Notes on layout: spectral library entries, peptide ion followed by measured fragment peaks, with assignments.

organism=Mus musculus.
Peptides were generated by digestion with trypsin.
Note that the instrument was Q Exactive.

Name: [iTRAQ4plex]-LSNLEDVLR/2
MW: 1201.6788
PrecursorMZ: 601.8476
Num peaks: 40
110.071 5
120.081 5
136.076 25
145.108 32 intact tag
158.092 7 y1-NH3
175.119 52 y1
213.087 5
230.198 11 a1
258.193 16 b1
260.136 6
271.176 11 y2-NH3
272.171 5
288.203 9 y2
291.215 21
359.204 10
387.271 50 y3
459.268 19 b3
502.299 13 y4
544.358 7 a4
572.353 13 b4
576.347 6
592.842 6 parent-H2O++
593.335 9 parent-NH3++
597.281 6
631.341 13 y5
656.315 5
701.395 9 b5
744.426 14 y6
816.422 40 b6
827.372 10
841.440 6 y7-NH3
858.467 17 y7
915.493 10 b7
928.481 4 y8-NH3
942.398 13
945.500 88 y8
956.470 5
1040.572 6
1041.563 7
1058.584 100
ID confidence: almost certain, 99%

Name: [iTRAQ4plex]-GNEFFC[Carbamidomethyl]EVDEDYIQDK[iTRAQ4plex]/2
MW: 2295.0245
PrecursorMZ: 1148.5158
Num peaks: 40
120.081 13 imm. F
138.055 8
145.108 28 intact tag
149.617 9
149.640 10
178.209 8
202.130 15 b1
218.161 23
228.182 10
246.156 35
290.079 9 int(C[Carbamidomethyl]E)
291.215 100 y1
316.173 26 b2
348.236 35
359.242 12
406.240 21 y2
417.220 27 a3
419.273 16
445.216 78 b3
476.295 27
516.290 9 y3-H2O
517.272 23 y3-NH3
534.301 18 y3
564.290 26 a4
577.342 29
592.284 56 b4
645.331 13
647.383 14 y4
678.355 13
711.361 12 a5
739.353 14 b5
760.358 20
793.416 21 y5-NH3
808.372 8
810.450 14 y5
829.382 9
847.393 9
940.485 16
1028.421 11 b7
1087.548 11
ID confidence: almost certain, 99%

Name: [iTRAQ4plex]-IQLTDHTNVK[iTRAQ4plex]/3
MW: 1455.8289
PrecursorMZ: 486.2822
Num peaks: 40
110.071 100 imm. H
136.076 21
145.108 49 intact tag
175.119 9
216.098 8 int(TN)
216.183 8
225.098 7
228.183 8
230.198 8 a1
242.150 12 int(QL)
244.178 10
258.193 14 b1
282.168 8
291.215 98 y1
301.199 8
362.715 18 y5-H2O++
386.252 29 b2
390.283 37 y2
403.736 7
405.258 9
412.741 13
426.739 12 b6++
429.236 10 y6++
468.258 7 b7-H2O++
474.277 7
480.282 10 parent-H2O+++
499.337 18 b3
504.327 36 y3
521.233 16
528.306 9
582.373 9 b4-H2O
582.812 6
598.405 9
599.343 12
605.375 36 y4
626.319 7
697.400 10 b5-H2O
699.416 7
715.412 55 b5
827.471 11
ID confidence: almost certain, 99%